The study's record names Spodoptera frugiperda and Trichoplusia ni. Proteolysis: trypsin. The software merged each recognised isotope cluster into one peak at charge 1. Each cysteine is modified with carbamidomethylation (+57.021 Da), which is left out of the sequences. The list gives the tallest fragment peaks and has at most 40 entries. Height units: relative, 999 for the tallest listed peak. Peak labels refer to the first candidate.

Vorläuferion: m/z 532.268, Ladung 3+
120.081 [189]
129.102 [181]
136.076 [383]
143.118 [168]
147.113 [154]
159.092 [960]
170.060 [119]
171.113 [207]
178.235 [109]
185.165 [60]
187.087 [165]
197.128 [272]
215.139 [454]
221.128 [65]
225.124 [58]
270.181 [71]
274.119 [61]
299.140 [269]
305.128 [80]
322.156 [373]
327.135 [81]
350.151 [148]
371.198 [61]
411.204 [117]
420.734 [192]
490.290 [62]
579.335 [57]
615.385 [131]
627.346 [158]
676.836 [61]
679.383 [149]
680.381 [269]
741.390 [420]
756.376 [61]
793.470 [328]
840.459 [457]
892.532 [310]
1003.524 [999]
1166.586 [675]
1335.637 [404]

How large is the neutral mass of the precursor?
1593.782 Da, obtained as 3 × (m/z − 1.00728).

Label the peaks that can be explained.
129.102 (y1-H2O); 136.076 (Imm-Y); 147.113 (y1); 159.092 (Imm-W); 215.139 (a2); 225.124 (b2-H2O); 299.140 (int. YY-CO); 322.156 (int. WY-CO); 327.135 (int. YY); 350.151 (int. WY); 371.198 (y6++); 411.204 (b3-H2O); 420.734 (y7++); 490.290 (y4); 627.346 (y5); 676.836 (y10++); 741.390 (y6); 840.459 (y7); 1003.524 (y8); 1166.586 (y9); 1335.637 (y10-NH3)

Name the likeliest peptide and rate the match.
ELWYYVNHELTK
Estimated probability: 99%